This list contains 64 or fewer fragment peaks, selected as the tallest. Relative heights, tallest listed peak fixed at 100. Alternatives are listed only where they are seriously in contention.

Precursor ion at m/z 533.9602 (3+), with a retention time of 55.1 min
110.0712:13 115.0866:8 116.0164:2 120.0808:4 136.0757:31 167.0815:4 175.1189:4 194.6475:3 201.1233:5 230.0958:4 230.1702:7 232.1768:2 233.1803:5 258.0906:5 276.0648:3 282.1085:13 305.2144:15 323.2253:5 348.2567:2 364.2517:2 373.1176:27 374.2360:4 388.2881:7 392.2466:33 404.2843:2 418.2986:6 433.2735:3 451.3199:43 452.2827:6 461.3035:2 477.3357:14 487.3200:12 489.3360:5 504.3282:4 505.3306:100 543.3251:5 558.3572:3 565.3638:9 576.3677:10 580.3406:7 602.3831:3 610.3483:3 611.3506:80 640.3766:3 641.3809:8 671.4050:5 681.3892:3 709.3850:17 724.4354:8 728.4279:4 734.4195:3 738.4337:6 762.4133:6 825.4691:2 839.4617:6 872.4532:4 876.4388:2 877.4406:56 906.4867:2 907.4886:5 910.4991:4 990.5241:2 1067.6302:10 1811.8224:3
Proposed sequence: [+304.2071]-FQEYYNK[+304.2071] (confident, 99%)
Mods: a TMTpro tag on the N-terminus and a TMTpro tag on K7 | Theoretical neutral mass: 1598.8590 Da | Error: -0.1 ppm
Peak labels:
120.08	immonium F
136.08	immonium Y
305.21	cleaved tag
451.32	y1
452.28	b1
565.36	y2
580.34	b2
681.39	a3
709.39	b3
728.43	y3
872.45	b4

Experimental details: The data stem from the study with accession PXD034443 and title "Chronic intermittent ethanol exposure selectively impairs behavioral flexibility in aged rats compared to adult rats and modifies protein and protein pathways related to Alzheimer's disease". Source organism: Rattus norvegicus. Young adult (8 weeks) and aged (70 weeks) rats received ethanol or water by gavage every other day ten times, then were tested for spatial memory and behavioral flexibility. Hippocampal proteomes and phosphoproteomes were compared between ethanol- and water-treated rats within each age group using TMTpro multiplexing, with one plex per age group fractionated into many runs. Sample details: material: hippocampus; time: aged (70 weeks old at start); tmt mix: ethanol gavage and water gavage rats; fraction: 8. Peptides were produced with trypsin as the protease. The experiment used Q Exactive HF as its mass spectrometer.